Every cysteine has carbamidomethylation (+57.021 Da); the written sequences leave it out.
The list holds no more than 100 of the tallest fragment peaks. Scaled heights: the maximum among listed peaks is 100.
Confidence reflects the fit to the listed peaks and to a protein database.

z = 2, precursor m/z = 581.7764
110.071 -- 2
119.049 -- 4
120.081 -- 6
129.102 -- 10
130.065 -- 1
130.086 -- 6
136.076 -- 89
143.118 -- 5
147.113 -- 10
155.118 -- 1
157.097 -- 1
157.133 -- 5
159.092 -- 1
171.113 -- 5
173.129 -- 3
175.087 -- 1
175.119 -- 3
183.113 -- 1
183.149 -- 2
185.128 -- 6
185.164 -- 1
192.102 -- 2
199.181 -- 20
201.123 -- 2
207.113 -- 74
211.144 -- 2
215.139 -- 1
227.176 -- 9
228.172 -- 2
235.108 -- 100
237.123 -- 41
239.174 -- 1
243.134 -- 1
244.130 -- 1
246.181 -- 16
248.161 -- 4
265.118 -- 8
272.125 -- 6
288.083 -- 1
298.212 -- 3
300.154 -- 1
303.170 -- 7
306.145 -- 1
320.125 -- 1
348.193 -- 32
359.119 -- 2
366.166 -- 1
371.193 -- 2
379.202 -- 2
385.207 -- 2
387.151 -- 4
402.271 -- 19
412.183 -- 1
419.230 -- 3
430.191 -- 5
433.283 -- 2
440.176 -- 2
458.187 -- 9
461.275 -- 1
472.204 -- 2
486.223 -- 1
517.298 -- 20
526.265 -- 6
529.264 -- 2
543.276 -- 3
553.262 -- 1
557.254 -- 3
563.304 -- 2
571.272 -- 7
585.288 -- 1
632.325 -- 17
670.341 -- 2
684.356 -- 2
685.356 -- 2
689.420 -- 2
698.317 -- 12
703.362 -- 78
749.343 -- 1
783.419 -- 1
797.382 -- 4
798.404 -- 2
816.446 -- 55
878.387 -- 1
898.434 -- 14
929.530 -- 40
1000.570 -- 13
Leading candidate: TYTVGDFMTK
Confidence: confident
Mods: none | Formula: C52H79N11O17S | Matched intensity: 26% | Bonds covered: 7 of 9 | Protein: CBS domain-containing protein (LOC100829015, I1I2S1) | Position in protein: 71-80 | Species: Brachypodium distachyon | Observed mass: 1161.538 Da | Residues whose order the peaks leave open: T1-Y2, G5-D6
What each peak is:
F immonium: 120.08
y(1)-H2O+: 129.10
y(1)-NH3+: 130.09
Y immonium: 136.08
y(1)+: 147.11
a(2)+: 237.12
y(2)+: 248.16
b(2)+: 265.12
internal VGD: 272.13
internal GDF: 320.13
b(3)+: 366.17
y(3)+: 379.20
y(4)+: 526.27
y(6)+: 698.32
y(7)+: 797.38
y(8)+: 898.43

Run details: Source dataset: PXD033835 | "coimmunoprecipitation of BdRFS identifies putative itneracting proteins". The sample is from Brachypodium distachyon. Experimental condition: material: leaf; health: healthy; extract: co-immunoprecipitation eluate, in-gel trypsin digest. Cleavage enzyme: trypsin. Instrument of acquisition: Q Exactive HF. Fragment m/z values are singly charged equivalents where a charge could be assigned, and as recorded otherwise.